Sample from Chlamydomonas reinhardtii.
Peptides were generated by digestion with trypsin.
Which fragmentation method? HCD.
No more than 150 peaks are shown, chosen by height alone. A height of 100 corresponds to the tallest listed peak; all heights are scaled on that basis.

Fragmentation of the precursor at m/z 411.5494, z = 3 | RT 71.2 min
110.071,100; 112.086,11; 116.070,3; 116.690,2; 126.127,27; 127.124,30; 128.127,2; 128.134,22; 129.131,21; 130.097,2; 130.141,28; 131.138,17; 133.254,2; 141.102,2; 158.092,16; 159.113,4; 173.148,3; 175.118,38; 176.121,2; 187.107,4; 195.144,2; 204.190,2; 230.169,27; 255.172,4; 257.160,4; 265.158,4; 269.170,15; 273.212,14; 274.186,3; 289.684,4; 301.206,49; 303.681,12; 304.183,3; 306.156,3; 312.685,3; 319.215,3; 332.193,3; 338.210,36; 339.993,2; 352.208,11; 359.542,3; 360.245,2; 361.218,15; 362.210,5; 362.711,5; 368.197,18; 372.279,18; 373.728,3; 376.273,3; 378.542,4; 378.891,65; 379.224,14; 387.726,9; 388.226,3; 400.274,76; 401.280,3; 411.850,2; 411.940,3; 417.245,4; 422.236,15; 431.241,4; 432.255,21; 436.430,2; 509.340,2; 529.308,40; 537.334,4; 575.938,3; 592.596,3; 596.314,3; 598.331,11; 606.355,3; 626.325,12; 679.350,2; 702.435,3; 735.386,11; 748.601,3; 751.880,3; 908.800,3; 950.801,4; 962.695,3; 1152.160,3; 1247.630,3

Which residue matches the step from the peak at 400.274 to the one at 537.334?
The step is 137.060; histidine (H) has residue mass 137.059 and matches it.

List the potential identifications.
[TMT6plex]-AVHS[Phospho]PASVR
P(correct): 99%
Alternative assignments: none

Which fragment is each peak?
175.118,y1 +R
274.186,y2 +V
361.218,y3 +S
432.255,y4 +A
529.308,y5 +P
265.158,y5++
301.206,b1 +[TMT6plex]-A
400.274,b2 +V
537.334,b3 +H
269.170,b3++
158.092,y1-NH3
257.160,y2-NH3
598.331,y6-H3PO4
735.386,y7-H3PO4
368.197,y7-H3PO4++
606.355,b4-H3PO4
303.681,b4-H3PO4++
352.208,b5-H3PO4++
387.726,b6-H3PO4++
431.241,b7-H3PO4++
273.212,a1
372.279,a2
509.340,a3
378.891,prec-H3PO4+++
159.113,SV-CO internal
187.107,SV internal
110.071,immonium H
112.086,immonium R-NH3
230.169,tag ion
126.127,reporter
127.124,reporter
128.127,reporter
128.134,reporter
129.131,reporter
130.141,reporter
131.138,reporter
176.121,y1 13C
304.183,b4-H3PO4++ 13C
379.224,prec-H3PO4+++ 13C
388.226,b6-H3PO4++ 13C
401.280,b2 13C

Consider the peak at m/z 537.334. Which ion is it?
The annotation at m/z 537.334 is b3, which stands for the first 3 residues (AVH), charge 1+.